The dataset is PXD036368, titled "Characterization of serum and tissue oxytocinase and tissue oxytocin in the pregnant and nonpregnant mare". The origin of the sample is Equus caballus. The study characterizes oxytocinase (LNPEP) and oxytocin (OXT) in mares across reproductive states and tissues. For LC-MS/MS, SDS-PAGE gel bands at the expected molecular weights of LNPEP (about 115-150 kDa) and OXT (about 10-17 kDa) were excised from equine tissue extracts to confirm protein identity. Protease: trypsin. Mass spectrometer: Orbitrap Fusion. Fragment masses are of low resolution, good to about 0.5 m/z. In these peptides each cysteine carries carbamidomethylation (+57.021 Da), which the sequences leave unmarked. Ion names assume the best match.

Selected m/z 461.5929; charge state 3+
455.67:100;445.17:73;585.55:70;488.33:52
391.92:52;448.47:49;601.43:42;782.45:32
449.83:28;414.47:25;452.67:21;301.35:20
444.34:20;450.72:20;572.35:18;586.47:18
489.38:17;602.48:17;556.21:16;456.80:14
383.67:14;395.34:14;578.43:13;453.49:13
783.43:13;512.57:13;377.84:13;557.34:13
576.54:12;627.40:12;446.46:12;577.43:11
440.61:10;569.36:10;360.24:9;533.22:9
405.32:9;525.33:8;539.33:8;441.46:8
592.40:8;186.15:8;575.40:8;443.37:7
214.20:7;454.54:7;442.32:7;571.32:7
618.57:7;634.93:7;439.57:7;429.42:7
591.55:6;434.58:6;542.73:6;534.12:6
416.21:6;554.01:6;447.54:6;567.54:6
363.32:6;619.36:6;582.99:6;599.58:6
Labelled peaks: 214.20 y2-H2O; 360.24 y3; 383.67 b7^2+; 414.47 y7^2+; 448.47 b8^2+; 455.67 prec-H2O^3+; 488.33 y4; 489.38 y4 M+1; 512.57 b9^2+; 556.21 b5; 576.54 b10^2+; 585.55 y10^2+
Peptide matches:
  VIDLDPLEQKGR, confident, 98%
Elemental formula: C60H103N17O20
Share of listed intensity explained: 35%
Protein: RPGR interacting protein 1 (RPGRIP1, F6ZPU0)
Residues: 808-819
Residues the ladder does not order: V1-I2, D3-D5, P6-L7, G11-R12